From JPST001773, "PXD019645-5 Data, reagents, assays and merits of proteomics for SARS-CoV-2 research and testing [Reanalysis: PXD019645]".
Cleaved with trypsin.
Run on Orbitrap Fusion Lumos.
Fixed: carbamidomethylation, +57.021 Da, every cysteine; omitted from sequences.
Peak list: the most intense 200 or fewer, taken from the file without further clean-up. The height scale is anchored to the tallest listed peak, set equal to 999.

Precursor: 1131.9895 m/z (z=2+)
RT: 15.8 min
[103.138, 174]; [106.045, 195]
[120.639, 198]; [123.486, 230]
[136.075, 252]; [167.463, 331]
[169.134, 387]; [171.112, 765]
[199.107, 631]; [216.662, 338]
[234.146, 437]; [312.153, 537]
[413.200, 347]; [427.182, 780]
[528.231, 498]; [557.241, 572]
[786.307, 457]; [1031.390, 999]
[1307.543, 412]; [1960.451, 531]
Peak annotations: 234.146 y2 +SK; 557.241 y4 +CY; 786.307 y6 +ND; 1031.390 y8 +NM; 1307.543 y10 +LY; 199.107 b2 +TP; 413.200 b4 +VD; 528.231 b5 +D; 171.112 a2; 312.153 internal PVD; 427.182 internal PVDD; 136.075 Imm-Y
Suggested sequence: TPVDDPMSLLYNMNDCYSK
Match probability: 0.90
Mods: only the fixed ones
Chemical formula: C96H147N23O34S3
Theoretical neutral mass: 2261.9643 Da
Mass error: +0.1 ppm
Explained intensity: 74%
Residues the ladder does not order: T1-P2, V3-D4, P6-L9, L10-Y11, N12-M13, N14-D15, C16-Y17, S18-K19